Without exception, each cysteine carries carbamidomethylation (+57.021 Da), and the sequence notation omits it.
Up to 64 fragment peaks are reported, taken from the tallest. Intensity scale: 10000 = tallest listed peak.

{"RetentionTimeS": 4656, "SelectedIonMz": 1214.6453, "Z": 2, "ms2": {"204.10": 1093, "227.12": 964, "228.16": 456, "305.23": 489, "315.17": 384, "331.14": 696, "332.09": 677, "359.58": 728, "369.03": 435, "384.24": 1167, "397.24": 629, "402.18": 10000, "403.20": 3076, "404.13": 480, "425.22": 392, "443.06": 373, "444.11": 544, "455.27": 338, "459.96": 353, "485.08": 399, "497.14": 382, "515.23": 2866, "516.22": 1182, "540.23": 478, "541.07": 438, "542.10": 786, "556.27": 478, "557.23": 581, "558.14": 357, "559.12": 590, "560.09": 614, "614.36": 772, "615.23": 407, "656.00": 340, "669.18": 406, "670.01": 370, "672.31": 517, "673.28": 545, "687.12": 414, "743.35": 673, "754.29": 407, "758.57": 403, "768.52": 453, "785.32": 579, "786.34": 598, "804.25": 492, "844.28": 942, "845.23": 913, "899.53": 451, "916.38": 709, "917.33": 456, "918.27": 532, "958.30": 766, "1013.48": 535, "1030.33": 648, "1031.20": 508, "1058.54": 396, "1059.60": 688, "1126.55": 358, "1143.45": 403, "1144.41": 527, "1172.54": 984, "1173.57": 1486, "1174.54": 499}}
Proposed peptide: LITN(+0.98)DEVEDILNTLTEVLPTGK (0.90)
PTMs: deamidation on N4; Formula: C106H178N24O40; Theoretical neutral mass: 2427.2632 Da; Precursor mass error: +5.3 ppm; Intensity explained: 57%; From protein: 3-oxo-glucose-6-phosphate:glutamate aminotransferase (ntdA, O07566); Position in protein: 75-96; Precursor neutral mass: 2427.276 Da; Order taken from the database: T3-V7, E8-D9, T13-L14, G21-K22
Explained peaks:
204.10	y2+
227.12	b2+
305.23	y3+
384.24	y4-H2O+
402.18	y4+
403.20	y4+ 13C
425.22	b4-H2O+
515.23	y5+
516.22	y5+ 13C
540.23	b5-H2O+
614.36	y6+
615.23	y6+ 13C
669.18	b6-H2O+
743.35	y7+
786.34	b7+
844.28	y8+
1013.48	b9-NH3+
1030.33	b9+
1031.20	b9+ 13C
1058.54	y10+
1126.55	b10-NH3+
1143.45	b10+
1172.54	y11+

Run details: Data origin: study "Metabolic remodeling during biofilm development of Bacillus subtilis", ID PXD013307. Species: Bacillus subtilis subsp. subtilis NCIB 3610 = ATCC 6051 = DSM 10. Conditions of this sample: strain: NCIB 3610; material: pellicle biofilm cells; time: 32 h. Proteins were digested with trypsin. Peptides were fragmented with HCD. Fragment tolerance: 0.5 m/z.